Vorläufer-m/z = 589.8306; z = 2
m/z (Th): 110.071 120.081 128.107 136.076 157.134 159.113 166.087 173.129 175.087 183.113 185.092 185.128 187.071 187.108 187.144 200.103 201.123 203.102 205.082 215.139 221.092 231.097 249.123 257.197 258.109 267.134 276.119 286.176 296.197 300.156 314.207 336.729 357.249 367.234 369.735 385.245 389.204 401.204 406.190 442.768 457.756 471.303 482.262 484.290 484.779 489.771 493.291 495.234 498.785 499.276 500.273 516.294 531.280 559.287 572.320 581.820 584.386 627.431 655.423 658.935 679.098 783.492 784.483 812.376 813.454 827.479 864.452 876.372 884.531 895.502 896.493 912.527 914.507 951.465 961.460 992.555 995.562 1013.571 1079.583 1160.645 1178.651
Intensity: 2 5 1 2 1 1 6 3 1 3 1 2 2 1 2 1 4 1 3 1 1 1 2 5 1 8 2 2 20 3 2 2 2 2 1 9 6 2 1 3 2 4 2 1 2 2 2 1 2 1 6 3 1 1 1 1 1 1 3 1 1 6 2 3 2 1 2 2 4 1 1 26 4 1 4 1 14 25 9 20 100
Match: VSKRIAQETF
Confidence in the match: 0.99
Close rivals: -
Chemical formula: C52H87N15O16
Calculated mass: 1177.6455 Da
Precursor mass error: +1.0 ppm
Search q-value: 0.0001
Protein: Armadillo repeat-containing protein 6 (ARMC6, Q6NXE6)
Residues: 27-36
Protein's organism: Homo sapiens
Precursor neutral mass: 1177.647 Da
Order not shown by the fragments: none
Fragment assignments:
y(1): 166.087
y(2): 267.134
y(7): 864.452
y(8): 992.555
y(9): 1079.583
b(2): 187.108
b(4): 471.303
b(5): 584.386
b(6): 655.423
b(7): 783.492
b(8): 912.527
b(9): 1013.571
y(2)-H2O: 249.123
b(8)-NH3: 895.502
b(9)-H2O: 995.562
b(9)-NH3++: 498.785
a(2): 159.113
a(6): 627.431
a(8): 884.531
precursor: 1178.651
imm. F: 120.081

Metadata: Source species: Homo sapiens. Sample details: material: primary tumor tissue (colon); clinical group: colorectal adenocarcinoma; extract: HLA class I peptides (W6/32 immunoprecipitation). Prep note: protease digestion skipped. Which instrument? Orbitrap Ascend.